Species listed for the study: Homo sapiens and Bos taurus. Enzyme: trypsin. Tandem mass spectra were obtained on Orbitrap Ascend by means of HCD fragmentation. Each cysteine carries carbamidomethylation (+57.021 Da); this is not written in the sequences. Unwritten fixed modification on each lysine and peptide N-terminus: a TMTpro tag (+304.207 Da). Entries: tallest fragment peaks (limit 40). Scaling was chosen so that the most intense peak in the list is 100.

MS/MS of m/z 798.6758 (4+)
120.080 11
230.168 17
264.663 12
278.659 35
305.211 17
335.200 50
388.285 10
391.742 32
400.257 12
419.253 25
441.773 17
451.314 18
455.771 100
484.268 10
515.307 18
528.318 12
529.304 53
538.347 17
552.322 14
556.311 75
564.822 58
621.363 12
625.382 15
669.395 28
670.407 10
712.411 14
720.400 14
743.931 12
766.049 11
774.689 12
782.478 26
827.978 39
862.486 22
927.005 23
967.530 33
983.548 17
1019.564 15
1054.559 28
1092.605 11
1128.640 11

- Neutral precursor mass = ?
  In daltons, 3190.674, from (m/z − 1.00728) × 4.

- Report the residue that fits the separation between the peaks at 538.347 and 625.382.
  The observed gap, 87.035, agrees with the residue mass of serine (S), 87.032.

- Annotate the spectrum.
  451.31	y1
538.35	y2
625.38	y3
712.41	y4
967.53	y7
484.27	y7++
1054.56	y8
743.93	y9++
827.98	y11++
552.32	y11+++
419.25	b1
556.31	b2
278.66	b2++
669.40	b3
335.20	b3++
782.48	b4
391.74	b4++
455.77	b5++
529.30	b6++
1128.64	b7
564.82	b7++
621.36	b8++
862.49	y12-H3PO4++
927.01	y13-H3PO4++
983.55	y14-H3PO4++
1092.61	y16-H3PO4++
720.40	b10-H3PO4++
528.32	a2
120.08	Imm-F
305.21	whole tag

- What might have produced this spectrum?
  NHLLQFALES[Phospho]PAKSPASSSSK
Match probability: 0.99
Also possible: none in contention

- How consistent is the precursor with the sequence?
  -14.7 ppm, based on a calculated m/z of 798.6875.